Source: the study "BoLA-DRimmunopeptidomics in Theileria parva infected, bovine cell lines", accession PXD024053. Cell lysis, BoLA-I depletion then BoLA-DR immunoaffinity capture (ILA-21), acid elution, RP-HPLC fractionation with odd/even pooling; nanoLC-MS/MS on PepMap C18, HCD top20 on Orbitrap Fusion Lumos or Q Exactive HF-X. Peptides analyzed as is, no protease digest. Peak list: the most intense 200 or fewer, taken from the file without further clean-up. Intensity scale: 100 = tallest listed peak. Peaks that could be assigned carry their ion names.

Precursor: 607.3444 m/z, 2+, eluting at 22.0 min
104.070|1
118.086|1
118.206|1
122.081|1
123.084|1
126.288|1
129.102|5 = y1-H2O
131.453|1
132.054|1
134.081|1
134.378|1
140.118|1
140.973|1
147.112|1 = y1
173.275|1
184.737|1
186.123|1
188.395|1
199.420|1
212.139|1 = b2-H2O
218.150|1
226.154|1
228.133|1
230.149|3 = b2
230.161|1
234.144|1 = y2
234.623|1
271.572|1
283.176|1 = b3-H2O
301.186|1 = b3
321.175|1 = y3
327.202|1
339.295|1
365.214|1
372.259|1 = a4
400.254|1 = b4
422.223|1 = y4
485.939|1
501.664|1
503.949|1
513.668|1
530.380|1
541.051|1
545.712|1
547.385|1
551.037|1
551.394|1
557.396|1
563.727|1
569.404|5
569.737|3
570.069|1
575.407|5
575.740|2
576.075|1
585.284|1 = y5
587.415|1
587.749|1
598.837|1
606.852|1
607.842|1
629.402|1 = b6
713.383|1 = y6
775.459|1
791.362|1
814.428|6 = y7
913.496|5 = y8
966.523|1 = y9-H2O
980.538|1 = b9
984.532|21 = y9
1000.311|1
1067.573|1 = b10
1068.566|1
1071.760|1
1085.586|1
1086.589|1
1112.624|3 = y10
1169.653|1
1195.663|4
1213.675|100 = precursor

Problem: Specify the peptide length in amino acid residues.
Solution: Peptide length = 11 residues.

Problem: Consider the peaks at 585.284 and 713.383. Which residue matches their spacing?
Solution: The peaks are 128.099 apart, matching lysine (K) with residue mass 128.095.

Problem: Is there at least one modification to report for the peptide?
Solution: None.

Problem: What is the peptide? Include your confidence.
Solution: TKAVTKYTSSK
Assignment confidence: 0.99

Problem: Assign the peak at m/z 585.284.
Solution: m/z 585.284 is assigned as y5, that is, the last 5 residues (YTSSK), charge 1+.